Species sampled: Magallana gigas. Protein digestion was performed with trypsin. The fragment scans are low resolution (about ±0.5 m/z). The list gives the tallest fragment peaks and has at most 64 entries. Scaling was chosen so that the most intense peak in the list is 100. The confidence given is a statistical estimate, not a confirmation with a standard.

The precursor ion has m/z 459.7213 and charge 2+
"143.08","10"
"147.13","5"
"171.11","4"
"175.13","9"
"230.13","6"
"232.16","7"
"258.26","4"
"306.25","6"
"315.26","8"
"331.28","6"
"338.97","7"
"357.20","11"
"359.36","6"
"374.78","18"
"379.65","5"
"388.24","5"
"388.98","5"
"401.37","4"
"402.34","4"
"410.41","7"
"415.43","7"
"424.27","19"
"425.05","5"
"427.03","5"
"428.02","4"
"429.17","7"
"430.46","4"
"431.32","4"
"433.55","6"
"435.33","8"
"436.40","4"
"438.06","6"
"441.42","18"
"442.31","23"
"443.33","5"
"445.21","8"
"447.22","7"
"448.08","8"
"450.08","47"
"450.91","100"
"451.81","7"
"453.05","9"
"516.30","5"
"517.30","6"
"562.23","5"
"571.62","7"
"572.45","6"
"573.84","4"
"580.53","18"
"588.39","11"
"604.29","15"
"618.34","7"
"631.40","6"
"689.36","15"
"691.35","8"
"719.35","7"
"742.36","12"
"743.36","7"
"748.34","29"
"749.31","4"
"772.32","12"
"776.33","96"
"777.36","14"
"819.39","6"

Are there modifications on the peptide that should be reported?
Yes, the following: carbamidomethylation on C6.

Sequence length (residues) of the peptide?
Peptide length = 9 residues.

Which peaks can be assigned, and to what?
y1+	147.13
y3+	357.20
y4+	517.30
y5+	604.29
y6+	719.35
y7+	776.33
y8++	424.27
b2+	143.08
b4+	315.26
b6+	562.23
b8+	772.32
prec-H2O++	450.91
y7+ isotope	777.36

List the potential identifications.
AAGDSC(cam)PLK
Confidence in the match: firm, 99%

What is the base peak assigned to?
You are looking at prec-H2O++ at m/z 450.91, which corresponds to the whole peptide after loss of water.

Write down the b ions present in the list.
b2, b4, b6 and b8.

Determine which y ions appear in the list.
y1, y3, y4, y5, y6, y7 and y8.